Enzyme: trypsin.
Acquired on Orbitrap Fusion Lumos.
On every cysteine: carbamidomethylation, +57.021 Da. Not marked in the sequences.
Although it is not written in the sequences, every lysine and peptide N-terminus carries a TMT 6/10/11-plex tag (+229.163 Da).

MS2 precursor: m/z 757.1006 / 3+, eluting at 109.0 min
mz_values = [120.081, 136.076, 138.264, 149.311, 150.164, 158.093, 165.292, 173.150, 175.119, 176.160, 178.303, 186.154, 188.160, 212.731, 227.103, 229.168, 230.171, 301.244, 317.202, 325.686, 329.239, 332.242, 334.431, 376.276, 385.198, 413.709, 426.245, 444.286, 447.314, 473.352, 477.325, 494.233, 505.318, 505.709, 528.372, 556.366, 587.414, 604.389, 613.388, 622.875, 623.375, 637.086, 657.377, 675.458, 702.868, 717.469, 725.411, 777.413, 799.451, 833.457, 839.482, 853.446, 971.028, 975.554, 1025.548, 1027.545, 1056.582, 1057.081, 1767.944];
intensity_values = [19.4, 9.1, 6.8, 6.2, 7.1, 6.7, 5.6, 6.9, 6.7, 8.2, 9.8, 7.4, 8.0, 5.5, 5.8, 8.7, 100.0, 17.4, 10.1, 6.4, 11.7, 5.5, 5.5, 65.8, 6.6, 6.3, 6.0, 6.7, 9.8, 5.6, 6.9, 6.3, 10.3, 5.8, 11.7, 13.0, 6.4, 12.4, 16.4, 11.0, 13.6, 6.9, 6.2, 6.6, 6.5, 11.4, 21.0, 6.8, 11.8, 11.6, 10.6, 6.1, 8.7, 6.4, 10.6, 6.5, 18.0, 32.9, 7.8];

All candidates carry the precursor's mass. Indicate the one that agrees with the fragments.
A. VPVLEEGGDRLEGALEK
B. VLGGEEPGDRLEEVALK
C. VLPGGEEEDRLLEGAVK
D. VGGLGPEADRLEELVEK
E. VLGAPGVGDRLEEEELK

VGGLGPEADRLEELVEK, listed as D. Matched ions (b and y): 4 for A, 4 for B, 3 for C, 13 for D and 3 for E.

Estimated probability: 99%
Interpreted peaks: 230.171 (whole tag), 301.244 (a1), 329.239 (b1), 376.276 (y1), 505.318 (y2), 528.372 (a4), 556.366 (b4), 604.389 (y3), 613.388 (b5), 622.875 (y8++), 623.375 (y8++ isotope), 717.469 (y4), 833.457 (b14++), 839.482 (b7), 971.028 (y16++), 975.554 (y6), 1025.548 (b9)